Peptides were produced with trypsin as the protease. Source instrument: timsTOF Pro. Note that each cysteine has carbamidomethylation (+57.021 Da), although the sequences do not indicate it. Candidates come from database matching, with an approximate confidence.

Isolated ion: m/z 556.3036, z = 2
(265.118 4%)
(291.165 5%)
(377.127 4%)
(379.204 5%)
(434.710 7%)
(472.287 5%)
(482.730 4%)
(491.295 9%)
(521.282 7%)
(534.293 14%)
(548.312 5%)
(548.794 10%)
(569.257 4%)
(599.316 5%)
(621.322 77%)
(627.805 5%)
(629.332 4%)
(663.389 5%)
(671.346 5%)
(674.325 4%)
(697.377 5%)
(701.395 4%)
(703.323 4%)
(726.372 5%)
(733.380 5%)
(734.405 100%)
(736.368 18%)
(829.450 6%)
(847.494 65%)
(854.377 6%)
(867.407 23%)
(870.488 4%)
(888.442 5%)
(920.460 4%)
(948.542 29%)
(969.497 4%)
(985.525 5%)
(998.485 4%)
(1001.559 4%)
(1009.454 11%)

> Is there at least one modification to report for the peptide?
No modification to report.

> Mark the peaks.
291.17,y3 +GSK
534.29,y6 +AAT
621.32,y7 +S
734.41,y8 +L
847.49,y9 +I
948.54,y10 +T
265.12,b2 +YT
491.30,b4 +IL

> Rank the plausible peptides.
YTILSAATGSK
Probability: 99%

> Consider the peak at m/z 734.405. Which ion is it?
m/z: 734.405 | Ion: y8 | Description: the last 8 residues (LSAATGSK), charge 1+

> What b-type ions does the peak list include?
b2 and b4.

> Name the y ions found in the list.
y3, y6, y7, y8, y9 and y10.